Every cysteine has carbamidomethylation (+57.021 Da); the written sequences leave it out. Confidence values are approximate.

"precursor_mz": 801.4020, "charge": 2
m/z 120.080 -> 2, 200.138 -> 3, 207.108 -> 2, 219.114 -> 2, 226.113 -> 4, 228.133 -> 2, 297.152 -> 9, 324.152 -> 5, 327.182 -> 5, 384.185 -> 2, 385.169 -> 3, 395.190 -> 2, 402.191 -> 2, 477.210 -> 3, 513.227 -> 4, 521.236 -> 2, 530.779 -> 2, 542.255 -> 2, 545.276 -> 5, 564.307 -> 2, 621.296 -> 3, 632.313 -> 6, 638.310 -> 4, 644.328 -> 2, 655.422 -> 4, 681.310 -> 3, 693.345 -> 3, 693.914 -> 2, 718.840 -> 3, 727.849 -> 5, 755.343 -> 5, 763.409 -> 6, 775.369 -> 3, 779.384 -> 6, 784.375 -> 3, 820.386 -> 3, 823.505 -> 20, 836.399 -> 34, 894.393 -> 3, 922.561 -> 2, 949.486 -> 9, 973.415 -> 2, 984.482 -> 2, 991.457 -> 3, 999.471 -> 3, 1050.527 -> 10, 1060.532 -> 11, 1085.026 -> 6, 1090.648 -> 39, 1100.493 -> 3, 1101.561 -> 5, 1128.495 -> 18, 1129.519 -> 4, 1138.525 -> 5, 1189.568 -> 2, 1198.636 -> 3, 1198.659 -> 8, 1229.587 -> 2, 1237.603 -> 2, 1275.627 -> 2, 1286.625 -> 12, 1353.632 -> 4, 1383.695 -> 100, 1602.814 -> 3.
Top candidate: FAPPEPAEPWSFVK
Assignment confidence: 0.90
Alternative assignments: none
Mods: none
Mass error: -2.0 ppm
Neutral mass: 1600.789 Da
Stretches of unproven order: F1-A2, P6-E8, P9-K14
Labelled peaks: 120.080: Imm-F; 219.114: b2; 324.152: PPE internal; 395.190: APPE internal; 530.779: y9 2+; 542.255: b5; 621.296: b6-H2O; 763.409: y6; 1060.532: y9; 1189.568: y10; 1286.625: y11; 1383.695: y12

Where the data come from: Cleavage enzyme: trypsin.